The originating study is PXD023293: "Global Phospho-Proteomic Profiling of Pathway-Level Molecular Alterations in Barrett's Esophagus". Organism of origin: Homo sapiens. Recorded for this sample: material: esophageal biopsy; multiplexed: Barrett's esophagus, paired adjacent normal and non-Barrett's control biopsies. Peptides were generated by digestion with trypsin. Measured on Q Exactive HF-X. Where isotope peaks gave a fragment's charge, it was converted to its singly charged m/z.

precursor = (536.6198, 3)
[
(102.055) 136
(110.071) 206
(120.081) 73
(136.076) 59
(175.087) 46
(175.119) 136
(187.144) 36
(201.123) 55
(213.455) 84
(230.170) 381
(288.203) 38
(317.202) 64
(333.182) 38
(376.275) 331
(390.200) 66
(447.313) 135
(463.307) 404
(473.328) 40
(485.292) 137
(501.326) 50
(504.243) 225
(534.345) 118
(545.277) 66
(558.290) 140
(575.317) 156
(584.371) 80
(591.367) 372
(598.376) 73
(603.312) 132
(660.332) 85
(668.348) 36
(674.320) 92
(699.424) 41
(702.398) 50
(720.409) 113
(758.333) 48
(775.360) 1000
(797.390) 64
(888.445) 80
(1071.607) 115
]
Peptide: (tmt)-C(cam)NVGDIEGASK(tmt)
Confidence: high
Alternatives: none
Chemical formula: C61[13C]8H116N16[15N]2O23S; Calculated mass: 1606.8391 Da; Backbone bonds with an ion: 10 of 10; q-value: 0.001; Protein: Leucine-rich PPR motif-containing protein, mitochondrial (LRPPRC, P42704); Position in protein: 208-218; Observed mass: 1606.838 Da; Specificity: one end was not made by the enzyme
Fragment matches: immonium E 102.055, cleaved tag 230.170, y1 376.275, b1 390.200, y2 463.307, b2 504.243, y3 534.345, a3 575.317, y4 591.367, b3 603.312, b4 660.332, y5-H2O 702.398, y5 720.409, b5-NH3 758.333, b5 775.360, b6 888.445